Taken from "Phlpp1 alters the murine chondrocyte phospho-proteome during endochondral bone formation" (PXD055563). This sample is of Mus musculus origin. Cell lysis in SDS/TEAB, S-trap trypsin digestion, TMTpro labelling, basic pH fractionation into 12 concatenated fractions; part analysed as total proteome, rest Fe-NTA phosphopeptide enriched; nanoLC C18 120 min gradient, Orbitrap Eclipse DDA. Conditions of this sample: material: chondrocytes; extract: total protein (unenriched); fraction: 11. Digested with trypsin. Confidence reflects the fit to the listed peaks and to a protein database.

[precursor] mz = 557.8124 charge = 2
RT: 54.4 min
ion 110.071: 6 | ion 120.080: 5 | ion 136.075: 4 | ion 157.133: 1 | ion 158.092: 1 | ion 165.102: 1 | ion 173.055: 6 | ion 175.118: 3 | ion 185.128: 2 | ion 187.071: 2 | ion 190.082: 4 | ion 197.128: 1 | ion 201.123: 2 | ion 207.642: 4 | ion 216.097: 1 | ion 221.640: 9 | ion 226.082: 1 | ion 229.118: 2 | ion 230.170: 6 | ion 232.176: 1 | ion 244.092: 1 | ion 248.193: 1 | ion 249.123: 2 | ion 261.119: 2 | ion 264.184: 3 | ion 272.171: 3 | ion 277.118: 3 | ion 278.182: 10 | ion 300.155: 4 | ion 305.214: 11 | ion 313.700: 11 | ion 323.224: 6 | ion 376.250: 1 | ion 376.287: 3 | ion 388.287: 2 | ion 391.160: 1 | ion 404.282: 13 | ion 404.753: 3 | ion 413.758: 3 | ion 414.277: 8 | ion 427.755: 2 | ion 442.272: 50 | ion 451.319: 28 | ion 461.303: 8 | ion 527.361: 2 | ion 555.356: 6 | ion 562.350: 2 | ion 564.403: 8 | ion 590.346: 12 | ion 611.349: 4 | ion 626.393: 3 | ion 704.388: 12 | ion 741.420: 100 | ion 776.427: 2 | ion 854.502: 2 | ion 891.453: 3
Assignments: {"190.082": "y2 +GN", "261.119": "y3 +A", "442.272": "b1 +(tmtpro)-H", "555.356": "b2 +I", "626.393": "b3 +A", "741.420": "b4 +D", "854.502": "b5 +L", "427.755": "b5^2+", "173.055": "y2-NH3", "244.092": "y3-NH3", "414.277": "a1", "527.361": "a2", "157.133": "internal IA-CO", "185.128": "internal IA", "187.071": "internal AD", "201.123": "internal DL-CO", "229.118": "internal DL", "300.155": "internal IAD", "110.071": "H immonium", "305.214": "cleaved tag"}
Sequence: (tmtpro)-HIADLAGN
Certainty: 98%
Chemical formula: C42[13C]7H80N12[15N]2O15; Calculated mass: 1113.6103 Da; Bond coverage: 6 of 7; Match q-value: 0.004; Observed mass: 1113.610 Da; Order taken from the database: G7-N8